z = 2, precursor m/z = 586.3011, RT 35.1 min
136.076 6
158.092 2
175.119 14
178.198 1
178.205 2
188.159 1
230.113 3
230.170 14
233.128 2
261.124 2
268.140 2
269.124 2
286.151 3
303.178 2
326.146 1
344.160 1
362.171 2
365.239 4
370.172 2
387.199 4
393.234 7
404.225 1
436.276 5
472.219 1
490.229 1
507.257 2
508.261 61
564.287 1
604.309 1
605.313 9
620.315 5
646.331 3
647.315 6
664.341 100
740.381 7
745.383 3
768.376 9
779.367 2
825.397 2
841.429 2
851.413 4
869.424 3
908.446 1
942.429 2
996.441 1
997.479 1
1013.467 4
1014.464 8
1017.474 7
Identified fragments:
* 136.08 = Y immonium
* 158.09 = y1-NH3
* 175.12 = y1
* 230.11 = int TQ
* 230.17 = whole tag
* 233.13 = int PY-CO
* 261.12 = int PY
* 286.15 = y2-NH3
* 303.18 = y2
* 344.16 = int PYT-H2O
* 362.17 = int PYT
* 365.24 = a1
* 387.20 = y3-NH3
* 393.23 = b1
* 404.23 = y3
* 490.23 = int PYTQ
* 508.26 = b2
* 605.31 = b3
* 646.33 = y5-H2O
* 647.32 = y5-NH3
* 664.34 = y5
* 740.38 = a4
* 768.38 = b4
* 779.37 = y6
* 841.43 = a5
* 851.41 = b5-H2O
* 869.42 = b5
* 997.48 = b6
Potential peptides:
#1 [+229.1629]-YDPYTQR | 0.99
Modified residues: a TMT 6/10/11-plex tag on the N-terminus; Precursor error: +0.4 ppm; Cleavages seen: 6 of 6; Protein: Phenylalanine-4-hydroxylase (Pah, P16331); Position in protein: 414-420; Species: Mus musculus; Precursor neutral mass: 1170.588 Da; Order not shown by the fragments: none

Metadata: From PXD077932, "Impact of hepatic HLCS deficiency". Sample organism: Mus musculus. The sample: run type: fraction series; material: liver; genotype: Hlcs floxed; time: 24 h fasted; tmt mix: eGFP-injected control and iCre-injected Hlcs liver knockout; fraction: 23. Proteins were subjected to digestion with trypsin. Instrument used: Orbitrap Fusion Lumos. Fragmentation used: HCD.